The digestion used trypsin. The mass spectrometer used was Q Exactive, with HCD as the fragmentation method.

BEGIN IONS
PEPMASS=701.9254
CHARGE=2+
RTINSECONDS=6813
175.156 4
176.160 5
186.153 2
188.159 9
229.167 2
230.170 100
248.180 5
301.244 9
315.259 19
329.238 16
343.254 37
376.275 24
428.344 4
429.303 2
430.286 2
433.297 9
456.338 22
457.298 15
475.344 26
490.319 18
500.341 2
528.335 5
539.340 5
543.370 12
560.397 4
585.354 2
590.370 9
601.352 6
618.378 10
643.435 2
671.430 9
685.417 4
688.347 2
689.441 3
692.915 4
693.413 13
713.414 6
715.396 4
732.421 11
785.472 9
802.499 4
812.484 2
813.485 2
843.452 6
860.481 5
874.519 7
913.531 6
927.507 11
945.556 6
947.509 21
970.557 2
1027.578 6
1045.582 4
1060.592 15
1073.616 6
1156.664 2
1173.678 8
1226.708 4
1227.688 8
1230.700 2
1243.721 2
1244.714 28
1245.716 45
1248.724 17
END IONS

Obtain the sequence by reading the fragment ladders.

Precursor (2+) at m/z 701.9254: neutral mass 1401.836 Da.

y ions in order from the C-terminus, measured from water plus a proton (19.018):
y1 376.275: +357.257 = K(+229.16)
y2 433.297: +57.022 = G
y3 490.319: +57.022 = G
y4 618.378: +128.059 = Q
y5 732.421: +114.043 = N
y6 860.481: +128.060 = Q
y7 947.509: +87.028 = S
y8 1060.592: +113.083 = L/I
Between the last y ion and the whole peptide (MH+): 342.25 = L/I with the terminal +229.16

b series, N-terminal end first, starting from the mass of a proton (1.007):
b1 343.254: +342.247 = L/I with the terminal +229.16
b2 456.338: +113.084 = L/I
b3 543.370: +87.032 = S
b4 671.430: +128.060 = Q
b5 785.472: +114.042 = N
b6 913.531: +128.059 = Q
b7 970.557: +57.026 = G
b8 1027.578: +57.021 = G
Interval from the last b ion to the full peptide (MH+ less H2O): 357.25 = K(+229.16)

Peptide match [TMT6plex]-LLSQNQGGK[TMT6plex]; calc. mass 1401.835 Da. The ladders do not distinguish L from I.

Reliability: 99%
Matched peaks:
ion	m/z
intact tag	230.17
a(1)	315.26
b(1)	343.25
y(1)	376.28
a(2)	428.34
y(2)	433.30
b(2)	456.34
y(3)	490.32
b(3)	543.37
y(4)-NH3	601.35
y(4)	618.38
a(4)	643.44
b(4)	671.43
p-H2O 2+	692.92
p-NH3 2+	693.41
y(5)-NH3	715.40
y(5)	732.42
b(5)	785.47
y(6)-NH3	843.45
y(6)	860.48
b(6)	913.53
y(7)	947.51
b(7)	970.56
b(8)	1027.58
y(8)	1060.59